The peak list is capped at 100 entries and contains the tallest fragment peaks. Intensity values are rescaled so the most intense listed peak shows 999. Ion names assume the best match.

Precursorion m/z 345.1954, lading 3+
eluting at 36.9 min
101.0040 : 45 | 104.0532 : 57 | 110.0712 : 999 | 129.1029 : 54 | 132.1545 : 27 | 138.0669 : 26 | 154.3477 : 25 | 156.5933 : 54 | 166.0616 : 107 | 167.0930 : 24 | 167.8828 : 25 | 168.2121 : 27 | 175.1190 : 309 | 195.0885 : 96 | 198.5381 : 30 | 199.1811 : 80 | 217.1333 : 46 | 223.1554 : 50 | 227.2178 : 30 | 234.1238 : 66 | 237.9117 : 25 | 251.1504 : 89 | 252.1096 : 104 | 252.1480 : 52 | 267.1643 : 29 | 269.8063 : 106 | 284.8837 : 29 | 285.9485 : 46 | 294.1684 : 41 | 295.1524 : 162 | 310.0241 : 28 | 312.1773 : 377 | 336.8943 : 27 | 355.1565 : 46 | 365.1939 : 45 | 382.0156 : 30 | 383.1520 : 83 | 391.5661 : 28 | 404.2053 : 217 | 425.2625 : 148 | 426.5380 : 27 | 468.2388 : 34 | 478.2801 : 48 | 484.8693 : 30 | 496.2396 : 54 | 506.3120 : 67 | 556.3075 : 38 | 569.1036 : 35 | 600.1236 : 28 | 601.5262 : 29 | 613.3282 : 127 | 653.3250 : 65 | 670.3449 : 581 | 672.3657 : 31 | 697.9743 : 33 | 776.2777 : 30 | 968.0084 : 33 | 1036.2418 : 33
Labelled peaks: y1 = 175.1190 | y2 = 312.1773 | y2^2 = 156.5933 | y3 = 425.2625 | y4 = 556.3075 | y5 = 613.3282 | y6 = 670.3449 | y7^2 = 404.2053 | y7^3 = 269.8063 | b5 = 478.2801 | y2-H2O = 294.1684 | y2-NH3 = 295.1524 | y6-NH3 = 653.3250 | a2 = 199.1811 | internal HG-CO = 167.0930 | internal HG = 195.0885 | internal LH-CO = 223.1554 | internal LH = 251.1504 | internal HGG = 252.1096 | internal LHGG = 365.1939 | internal HGGM = 383.1520 | imm M = 104.0532 | imm H = 110.0712
Interpretation: ILHGGMIHR
Confidence in the match: high
Formula: C45H76N16O10S
Theoretical neutral mass: 1032.5651 Da
Share of listed intensity explained: 75%
Cleavages seen: 7 of 8
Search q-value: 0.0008
Source protein: 55 kDa erythrocyte membrane protein (MPP1, Q00013)
Position in protein: 99-107

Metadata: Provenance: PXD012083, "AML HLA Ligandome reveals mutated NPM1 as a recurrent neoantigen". Organism: Homo sapiens. Conditions of this sample: material: peripheral blood mononuclear cells; clinical group: acute myeloid leukemia; extract: HLA-bound peptides (immunoprecipitation). Keep in mind that nobody digested this sample with a protease before measuring it. Note that fragmentation was by HCD.